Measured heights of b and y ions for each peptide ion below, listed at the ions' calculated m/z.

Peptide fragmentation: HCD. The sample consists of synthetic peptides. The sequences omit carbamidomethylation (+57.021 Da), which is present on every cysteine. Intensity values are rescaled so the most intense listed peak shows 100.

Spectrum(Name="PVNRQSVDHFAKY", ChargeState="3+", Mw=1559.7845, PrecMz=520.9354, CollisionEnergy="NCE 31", mz=[182.081, 197.128, 234.140, 298.169, 310.176, 311.171, 333.174, 341.685, 381.213, 390.687, 391.219, 440.222, 448.733, 517.262, 528.282, 590.797, 595.331, 625.817, 626.315, 665.341, 682.363, 682.839, 690.363, 732.373, 780.367, 781.432, 879.436, 896.458, 966.468, 1033.517, 1180.586, 1251.623], relInt=[48, 11, 2, 8, 29, 4, 19, 16, 11, 5, 2, 3, 26, 100, 20, 52, 3, 2, 57, 16, 11, 33, 26, 35, 11, 7, 4, 41, 1, 8, 2, 1], ann=["y1", "b2", "b4 2+", "b5 2+", "y2", "b3", "y5 2+", "b6 2+", "y3", "y6 2+", "b7 2+", "y7 2+", "b8 2+", "b9 2+", "y4", "b10 2+", "b5", "y10 2+", "b11 2+", "y5", "b6", "y11 2+", "b12 2+", "y12 2+", "y6", "b7", "y7", "b8", "y8", "b9", "b10", "b11"])

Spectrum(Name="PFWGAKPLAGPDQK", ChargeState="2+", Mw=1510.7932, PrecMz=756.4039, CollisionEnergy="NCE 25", mz=[147.113, 245.128, 275.171, 390.198, 431.208, 477.274, 487.251, 488.229, 541.304, 544.273, 559.266, 615.310, 619.322, 634.343, 683.351, 687.361, 707.878, 728.394, 784.414, 825.446, 897.498, 953.541, 968.535, 1024.579, 1025.557, 1081.600, 1237.636, 1267.679, 1365.695, 1414.748], relInt=[8, 44, 50, 3, 22, 2, 9, 16, 2, 25, 33, 15, 7, 100, 14, 45, 37, 4, 2, 91, 10, 24, 19, 14, 13, 46, 53, 29, 7, 3], ann=["y1", "b2", "y2", "y3", "b3", "y9 2+", "y4", "b4", "y11 2+", "y5", "b5", "y6", "b12 2+", "y12 2+", "b13 2+", "b6", "y13 2+", "y7", "b7", "y8", "b8", "y9", "b9", "y10", "b10", "y11", "b12", "y12", "b13", "y13"])

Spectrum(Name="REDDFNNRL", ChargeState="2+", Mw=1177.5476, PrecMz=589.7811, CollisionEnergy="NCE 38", mz=[132.102, 286.151, 401.178, 516.205, 516.289, 524.234, 663.273, 663.357, 777.316, 778.384, 891.359, 893.411, 1022.454], relInt=[4, 12, 49, 100, 6, 7, 12, 48, 30, 31, 26, 19, 13], ann=["y1", "b2", "b3", "b4", "y4", "b8 2+", "b5", "y5", "b6", "y6", "b7", "y7", "y8"])

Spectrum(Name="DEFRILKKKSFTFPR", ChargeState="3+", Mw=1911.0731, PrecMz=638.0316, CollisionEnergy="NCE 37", mz=[175.119, 245.077, 272.172, 392.145, 419.240, 441.745, 505.793, 515.806, 520.288, 548.246, 569.840, 579.853, 623.369, 626.382, 661.330, 667.356, 682.924, 696.904, 747.427, 754.388, 774.414, 820.962, 834.509, 882.483, 902.509, 1010.578, 1030.604, 1138.673], relInt=[21, 7, 8, 2, 7, 10, 5, 8, 20, 16, 2, 10, 5, 2, 9, 28, 2, 2, 4, 100, 14, 2, 2, 37, 35, 8, 20, 2], ann=["y1", "b2", "y2", "b3", "y3", "y7 2+", "y8 2+", "b8 2+", "y4", "b4", "y9 2+", "b9 2+", "b10 2+", "y10 2+", "b5", "y5", "y11 2+", "b11 2+", "b12 2+", "y6", "b6", "b13 2+", "y13 2+", "y7", "b7", "y8", "b8", "y9"])